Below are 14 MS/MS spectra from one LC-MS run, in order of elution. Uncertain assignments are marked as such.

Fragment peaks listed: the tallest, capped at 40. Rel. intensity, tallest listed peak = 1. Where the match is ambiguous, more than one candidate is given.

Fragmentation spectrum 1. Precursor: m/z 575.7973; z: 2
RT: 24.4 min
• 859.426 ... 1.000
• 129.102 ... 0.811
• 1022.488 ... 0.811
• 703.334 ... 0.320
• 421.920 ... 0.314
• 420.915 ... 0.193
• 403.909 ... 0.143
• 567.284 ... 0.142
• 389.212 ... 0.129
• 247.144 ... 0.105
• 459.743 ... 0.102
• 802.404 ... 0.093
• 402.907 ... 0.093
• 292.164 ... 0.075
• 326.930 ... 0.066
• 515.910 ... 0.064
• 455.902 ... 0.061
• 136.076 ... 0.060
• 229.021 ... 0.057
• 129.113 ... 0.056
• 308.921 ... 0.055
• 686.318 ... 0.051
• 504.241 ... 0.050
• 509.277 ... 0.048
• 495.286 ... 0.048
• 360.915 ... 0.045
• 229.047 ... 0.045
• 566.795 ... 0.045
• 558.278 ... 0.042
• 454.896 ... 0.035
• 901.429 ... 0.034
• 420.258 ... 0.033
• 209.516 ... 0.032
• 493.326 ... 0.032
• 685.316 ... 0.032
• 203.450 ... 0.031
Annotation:
Imm-R: 129.113
Imm-Y: 136.076
b2: 292.164
y3: 389.212
b8++: 459.743
y4: 504.241
b9++: 509.277
parent-H2O++: 566.795
parent-NH3++: 567.284
y6: 703.334
y7: 802.404
y8: 859.426
y9: 1022.488
Putative peptide: KYGVQADRVD (prob. 99%)
Mods: none; Mass error: +1.9 ppm; Cleavages seen: 8 of 9; Protein's organism: Homo sapiens

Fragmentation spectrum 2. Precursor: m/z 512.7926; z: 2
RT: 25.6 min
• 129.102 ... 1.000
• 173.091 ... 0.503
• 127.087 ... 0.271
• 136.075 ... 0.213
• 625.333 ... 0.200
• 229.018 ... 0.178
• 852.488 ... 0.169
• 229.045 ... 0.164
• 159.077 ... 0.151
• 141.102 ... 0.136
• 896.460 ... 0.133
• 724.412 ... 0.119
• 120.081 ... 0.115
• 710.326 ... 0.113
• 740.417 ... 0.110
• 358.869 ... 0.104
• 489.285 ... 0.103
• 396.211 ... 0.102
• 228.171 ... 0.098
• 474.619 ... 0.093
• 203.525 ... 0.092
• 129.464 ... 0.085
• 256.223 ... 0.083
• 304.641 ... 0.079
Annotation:
y2: 173.091
b6: 625.333
b7: 724.412
b8: 852.488
Putative peptide: KGPQVDVKGP (prob. 90%)
Mods: none; Mass error: -0.6 ppm; Cleavages seen: 3 of 9; Protein's organism: Homo sapiens

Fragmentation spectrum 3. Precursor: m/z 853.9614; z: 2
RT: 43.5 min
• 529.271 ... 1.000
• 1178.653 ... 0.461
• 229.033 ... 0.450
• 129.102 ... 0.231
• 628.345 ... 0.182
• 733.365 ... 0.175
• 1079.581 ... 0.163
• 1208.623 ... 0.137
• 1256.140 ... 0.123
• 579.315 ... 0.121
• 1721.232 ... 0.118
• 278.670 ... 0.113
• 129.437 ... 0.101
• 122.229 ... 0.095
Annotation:
y1-H2O: 129.102
y6: 529.271
y7: 628.345
y15++: 733.365
b10: 1079.581
b11: 1178.653
y12: 1208.623
Putative peptide: KIGSLDNITHVPGGGNK (prob. 90%)
Mods: none; Mass error: -1.7 ppm; Cleavages seen: 4 of 16; Protein's organism: Homo sapiens

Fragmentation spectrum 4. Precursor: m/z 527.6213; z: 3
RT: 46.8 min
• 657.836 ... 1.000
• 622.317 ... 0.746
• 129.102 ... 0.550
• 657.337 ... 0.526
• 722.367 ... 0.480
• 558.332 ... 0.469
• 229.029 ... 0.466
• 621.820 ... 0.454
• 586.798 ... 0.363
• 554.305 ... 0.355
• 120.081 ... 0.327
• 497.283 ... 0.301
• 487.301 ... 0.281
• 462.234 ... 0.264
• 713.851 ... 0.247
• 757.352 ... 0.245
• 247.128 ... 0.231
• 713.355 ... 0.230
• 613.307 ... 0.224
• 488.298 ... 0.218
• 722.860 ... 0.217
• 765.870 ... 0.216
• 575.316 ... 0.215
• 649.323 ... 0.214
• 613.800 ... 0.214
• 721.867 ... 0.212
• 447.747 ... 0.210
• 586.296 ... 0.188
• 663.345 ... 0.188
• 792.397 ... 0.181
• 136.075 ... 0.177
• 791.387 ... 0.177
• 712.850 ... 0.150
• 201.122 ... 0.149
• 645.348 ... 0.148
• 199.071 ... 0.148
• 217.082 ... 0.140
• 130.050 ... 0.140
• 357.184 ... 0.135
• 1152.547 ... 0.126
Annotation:
b3-H2O++: 120.081
y2: 247.128
b10++: 447.747
b11++: 497.283
b12++: 554.305
Putative peptide: KGAGRNPGGVVNVGADI (prob. 90%)
Mods: none; Mass error: -0.6 ppm; Cleavages seen: 4 of 16; Protein's organism: Homo sapiens
Apparently also in the isolation window: KFADLSEAANRNNDALRQA, 4+, precursor 526.77. Ions: b4 462.234, y4 487.301, y5 558.332, b5 575.316

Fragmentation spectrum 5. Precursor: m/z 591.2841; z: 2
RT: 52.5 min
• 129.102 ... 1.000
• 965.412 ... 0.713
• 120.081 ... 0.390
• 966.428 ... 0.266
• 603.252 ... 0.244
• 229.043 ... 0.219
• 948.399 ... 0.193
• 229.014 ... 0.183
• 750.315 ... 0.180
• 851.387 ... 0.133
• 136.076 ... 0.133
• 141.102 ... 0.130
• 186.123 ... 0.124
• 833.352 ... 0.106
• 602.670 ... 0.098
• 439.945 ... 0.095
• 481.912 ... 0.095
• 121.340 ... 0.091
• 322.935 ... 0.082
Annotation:
Imm-F: 120.081
b6: 603.252
b7: 750.315
b8-H2O: 833.352
b8: 851.387
b9-NH3: 948.399
b9: 965.412
Putative peptide: KAAGC(+57.02)DFTNVV (prob. 90%)
Mods: carbamidomethylation on C5; Mass error: -0.9 ppm; Cleavages seen: 4 of 10; Protein's organism: Homo sapiens

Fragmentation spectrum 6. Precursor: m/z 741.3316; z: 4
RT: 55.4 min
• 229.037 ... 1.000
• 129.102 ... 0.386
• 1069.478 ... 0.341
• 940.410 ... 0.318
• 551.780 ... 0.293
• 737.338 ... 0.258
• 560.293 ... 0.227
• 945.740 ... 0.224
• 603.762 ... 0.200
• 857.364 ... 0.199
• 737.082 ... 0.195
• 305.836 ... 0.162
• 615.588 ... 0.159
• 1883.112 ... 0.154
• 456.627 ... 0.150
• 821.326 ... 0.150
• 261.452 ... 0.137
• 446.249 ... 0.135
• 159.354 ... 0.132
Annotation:
b9-NH3++: 551.780
b9++: 560.293
y9++: 603.762
parent-NH3++++: 737.082
parent-NH3++++ iso1: 737.338
y13++: 821.326
y7: 940.410
y8: 1069.478
Putative peptide: KEIRTQYEAMASSNM(+15.99)HEAEEWYRS (prob. 45%); KEIRTQYEAM(+15.99)ASSNMHEAEEWYRS (prob. 10%)

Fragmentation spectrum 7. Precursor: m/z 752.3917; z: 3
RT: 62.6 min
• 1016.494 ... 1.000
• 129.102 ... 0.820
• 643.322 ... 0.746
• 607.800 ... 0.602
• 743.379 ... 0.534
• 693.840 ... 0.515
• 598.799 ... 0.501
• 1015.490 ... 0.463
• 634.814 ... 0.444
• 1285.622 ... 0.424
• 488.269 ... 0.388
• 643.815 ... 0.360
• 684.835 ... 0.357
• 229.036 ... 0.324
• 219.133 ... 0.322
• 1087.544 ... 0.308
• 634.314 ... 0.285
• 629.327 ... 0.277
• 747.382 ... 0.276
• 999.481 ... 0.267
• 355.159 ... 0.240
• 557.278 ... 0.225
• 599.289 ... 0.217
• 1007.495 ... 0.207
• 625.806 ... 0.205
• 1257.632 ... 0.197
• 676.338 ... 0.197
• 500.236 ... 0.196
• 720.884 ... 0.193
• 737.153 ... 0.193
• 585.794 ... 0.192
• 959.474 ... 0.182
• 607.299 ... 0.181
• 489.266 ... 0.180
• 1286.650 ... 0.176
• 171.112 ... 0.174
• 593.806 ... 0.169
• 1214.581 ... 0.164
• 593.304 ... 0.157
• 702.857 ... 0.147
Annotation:
y9: 959.474
y18++: 1007.495
y10: 1087.544
Putative peptide: KIGQLEEQLEQEAKERAAAN (prob. 60%)

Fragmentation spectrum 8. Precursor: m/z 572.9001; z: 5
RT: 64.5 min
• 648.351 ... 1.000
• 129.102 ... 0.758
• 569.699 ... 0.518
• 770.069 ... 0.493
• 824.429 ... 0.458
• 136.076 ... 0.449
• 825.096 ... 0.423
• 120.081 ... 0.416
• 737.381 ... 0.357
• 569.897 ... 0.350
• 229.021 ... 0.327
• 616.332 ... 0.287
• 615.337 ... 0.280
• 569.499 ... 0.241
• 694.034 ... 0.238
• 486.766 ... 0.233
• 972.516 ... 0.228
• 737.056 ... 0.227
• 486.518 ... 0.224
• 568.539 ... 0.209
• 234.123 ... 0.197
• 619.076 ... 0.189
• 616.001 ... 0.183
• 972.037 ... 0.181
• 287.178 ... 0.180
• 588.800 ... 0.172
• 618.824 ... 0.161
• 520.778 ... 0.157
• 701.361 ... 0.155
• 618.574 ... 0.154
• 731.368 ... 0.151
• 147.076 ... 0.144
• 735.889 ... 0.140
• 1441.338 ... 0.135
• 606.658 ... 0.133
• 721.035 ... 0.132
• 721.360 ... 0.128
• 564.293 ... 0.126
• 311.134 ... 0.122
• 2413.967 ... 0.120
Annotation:
Imm-F: 120.081
Imm-Y: 136.076
y4++: 287.178
parent-NH3^5: 569.499
parent-NH3^5 iso1: 569.699
parent-NH3^5 iso2: 569.897
y9++: 588.800
y15+++: 616.001
y15+++ iso1: 616.332
y16+++: 648.351
y17+++: 694.034
b12++: 735.889
y18+++: 737.056
y19+++: 770.069
y20+++: 824.429
y16++: 972.037
Putative peptide: KNFYVEHPEVARLTPYEVDELRR (prob. 90%)
Mods: none; Mass error: -0.9 ppm; Cleavages seen: 9 of 22; Protein's organism: Homo sapiens

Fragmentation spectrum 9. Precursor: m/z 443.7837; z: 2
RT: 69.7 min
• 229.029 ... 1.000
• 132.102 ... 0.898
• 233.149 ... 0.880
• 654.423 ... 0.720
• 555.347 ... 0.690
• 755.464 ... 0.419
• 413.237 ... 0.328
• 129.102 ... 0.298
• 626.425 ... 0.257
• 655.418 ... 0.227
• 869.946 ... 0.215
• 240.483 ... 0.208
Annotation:
y1: 132.102
y2: 233.149
int(LAEV): 413.237
b5: 555.347
a6: 626.425
b6: 654.423
b7: 755.464
Putative peptide: KLLAEVTL (prob. 85%)
Mods: none; Mass error: -0.8 ppm; Cleavages seen: 3 of 7; Protein's organism: Homo sapiens

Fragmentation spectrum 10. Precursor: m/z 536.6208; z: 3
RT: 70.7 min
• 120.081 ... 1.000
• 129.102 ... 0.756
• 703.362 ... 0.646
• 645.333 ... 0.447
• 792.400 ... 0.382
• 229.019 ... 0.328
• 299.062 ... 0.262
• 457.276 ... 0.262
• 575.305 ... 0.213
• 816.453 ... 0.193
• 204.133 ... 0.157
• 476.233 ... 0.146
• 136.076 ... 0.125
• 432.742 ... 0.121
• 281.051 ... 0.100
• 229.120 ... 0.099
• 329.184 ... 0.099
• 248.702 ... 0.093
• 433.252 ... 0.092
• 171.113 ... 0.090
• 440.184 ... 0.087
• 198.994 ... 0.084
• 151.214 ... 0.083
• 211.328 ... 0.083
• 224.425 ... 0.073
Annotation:
b2-H2O++: 120.081
y1-H2O: 129.102
int(AV): 171.113
int(VE): 229.120
y3-H2O: 329.184
y4: 476.233
y5: 575.305
b6: 645.333
y7: 703.362
b7: 792.400
y8: 816.453
Putative peptide: KQAVSMFLGAVEEAK (prob. 90%)
Mods: none; Mass error: +1.1 ppm; Cleavages seen: 5 of 14; Protein's organism: Homo sapiens

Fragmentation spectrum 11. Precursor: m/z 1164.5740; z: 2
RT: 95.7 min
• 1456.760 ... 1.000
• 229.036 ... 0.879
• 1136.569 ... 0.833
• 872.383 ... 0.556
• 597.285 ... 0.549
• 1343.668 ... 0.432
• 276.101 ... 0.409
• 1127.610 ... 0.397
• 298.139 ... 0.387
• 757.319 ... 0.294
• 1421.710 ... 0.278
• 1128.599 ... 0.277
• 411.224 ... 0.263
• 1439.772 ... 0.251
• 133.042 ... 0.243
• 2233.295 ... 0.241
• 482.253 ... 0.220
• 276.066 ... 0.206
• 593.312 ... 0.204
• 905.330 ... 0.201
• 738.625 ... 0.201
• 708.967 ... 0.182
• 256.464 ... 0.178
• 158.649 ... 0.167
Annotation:
Imm-C(cam): 133.042
y2: 276.101
int(PAE): 298.139
int(EIPA): 411.224
int(PAELAD): 597.285
y7-H2O: 757.319
y8: 872.383
b10: 1127.610
b12: 1343.668
b13: 1456.760
Putative peptide: KTLDLSNNQLSEIPAELADC(+57.02)P (prob. 60%)

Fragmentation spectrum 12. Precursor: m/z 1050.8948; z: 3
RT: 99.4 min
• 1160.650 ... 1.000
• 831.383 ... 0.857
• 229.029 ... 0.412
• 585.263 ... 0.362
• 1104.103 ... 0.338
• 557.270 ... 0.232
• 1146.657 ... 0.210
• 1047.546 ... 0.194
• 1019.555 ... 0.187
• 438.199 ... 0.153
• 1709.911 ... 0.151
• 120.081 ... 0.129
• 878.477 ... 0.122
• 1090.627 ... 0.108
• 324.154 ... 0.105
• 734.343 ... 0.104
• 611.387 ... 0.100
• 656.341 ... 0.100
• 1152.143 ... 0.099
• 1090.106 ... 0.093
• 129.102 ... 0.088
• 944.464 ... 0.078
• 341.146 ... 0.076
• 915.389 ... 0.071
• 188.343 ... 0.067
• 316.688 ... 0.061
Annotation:
Imm-F: 120.081
int(PPE): 324.154
int(PEN): 341.146
int(PPEN): 438.199
int(PPENF): 585.263
b5: 611.387
y6: 734.343
y7: 831.383
b15++: 878.477
y8: 944.464
b20++: 1104.103
b21-NH3++: 1152.143
b21++: 1160.650
Putative peptide: KLIQQPQNASMFVNRPALGILPPENFVE (prob. 60%)

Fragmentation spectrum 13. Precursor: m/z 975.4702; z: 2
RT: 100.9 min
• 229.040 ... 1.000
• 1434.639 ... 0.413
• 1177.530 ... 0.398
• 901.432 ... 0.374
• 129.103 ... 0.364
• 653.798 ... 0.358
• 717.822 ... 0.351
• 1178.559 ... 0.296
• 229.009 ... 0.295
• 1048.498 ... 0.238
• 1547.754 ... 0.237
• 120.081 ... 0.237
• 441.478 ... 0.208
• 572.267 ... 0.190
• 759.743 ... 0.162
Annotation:
Imm-F: 120.081
b5: 572.267
b11++: 653.798
b12++: 717.822
b8: 901.432
b9: 1048.498
b10: 1177.530
b12: 1434.639
Putative peptide: KQADETLDFEEQILEAA (prob. 90%)
Mods: none; Mass error: -0.4 ppm; Cleavages seen: 6 of 16; Protein's organism: Homo sapiens

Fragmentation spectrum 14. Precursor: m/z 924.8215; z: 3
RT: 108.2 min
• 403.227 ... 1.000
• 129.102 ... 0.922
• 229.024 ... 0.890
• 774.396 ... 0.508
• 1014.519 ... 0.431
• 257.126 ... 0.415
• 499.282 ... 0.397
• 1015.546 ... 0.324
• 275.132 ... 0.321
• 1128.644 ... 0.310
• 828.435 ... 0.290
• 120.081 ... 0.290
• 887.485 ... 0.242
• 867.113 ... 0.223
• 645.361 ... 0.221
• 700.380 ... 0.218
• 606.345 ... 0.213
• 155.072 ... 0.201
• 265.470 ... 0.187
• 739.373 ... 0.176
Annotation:
y2: 275.132
y3: 403.227
y4-NH3: 499.282
y5: 645.361
b6: 700.380
y6: 774.396
b7: 828.435
y7: 887.485
Putative peptide: KTEDLIQSVLTEVEAQTIEELKQQ (prob. 90%)
Mods: none; Mass error: -0.5 ppm; Cleavages seen: 7 of 23; Protein's organism: Homo sapiens

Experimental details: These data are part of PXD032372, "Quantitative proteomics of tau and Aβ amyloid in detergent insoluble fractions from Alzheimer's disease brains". The analysed material came from Homo sapiens. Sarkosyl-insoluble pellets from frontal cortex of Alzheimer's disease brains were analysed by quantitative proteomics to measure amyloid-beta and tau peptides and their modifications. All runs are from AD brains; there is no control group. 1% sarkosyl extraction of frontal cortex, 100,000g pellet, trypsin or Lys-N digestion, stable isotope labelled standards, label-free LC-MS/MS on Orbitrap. Sample details: material: frontal cortex; clinical group: Alzheimer's disease. Protease for the digest: Lys-N. Which instrument and fragmentation? Orbitrap Eclipse and HCD.